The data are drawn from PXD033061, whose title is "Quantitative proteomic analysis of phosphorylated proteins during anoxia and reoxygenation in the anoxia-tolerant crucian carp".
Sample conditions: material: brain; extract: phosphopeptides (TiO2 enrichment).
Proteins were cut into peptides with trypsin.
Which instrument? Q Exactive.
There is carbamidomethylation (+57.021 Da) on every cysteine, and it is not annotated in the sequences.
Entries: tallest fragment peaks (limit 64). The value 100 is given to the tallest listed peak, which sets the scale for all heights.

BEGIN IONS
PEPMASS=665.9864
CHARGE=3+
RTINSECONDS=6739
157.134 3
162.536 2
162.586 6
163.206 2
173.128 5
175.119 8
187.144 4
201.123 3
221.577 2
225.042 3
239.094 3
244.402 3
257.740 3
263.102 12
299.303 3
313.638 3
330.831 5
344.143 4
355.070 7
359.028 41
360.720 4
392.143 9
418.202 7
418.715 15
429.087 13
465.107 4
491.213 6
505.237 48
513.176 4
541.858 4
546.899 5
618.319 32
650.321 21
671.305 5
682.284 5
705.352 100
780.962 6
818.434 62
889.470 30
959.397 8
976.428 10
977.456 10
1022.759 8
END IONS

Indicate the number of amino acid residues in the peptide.
Residue count: 18.

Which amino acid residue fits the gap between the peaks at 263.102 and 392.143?
Gap of 129.041 observed, consistent with residue mass 129.043 for glutamate (E).

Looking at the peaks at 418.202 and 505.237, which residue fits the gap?
Observed 87.035, residue mass 87.032, matched to serine (S).

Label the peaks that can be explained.
175.119: y1
418.202: y3
505.237: y4
618.319: y5
705.352: y6
818.434: y7
889.470: y8
263.102: b2
392.143: b3
491.213: b4
976.428: b9
173.128: internal-LS-CO
201.123: internal-LS
344.143: internal-DEV

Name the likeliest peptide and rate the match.
FDEVLNSGNMALSLSQDR (confidence 0.99)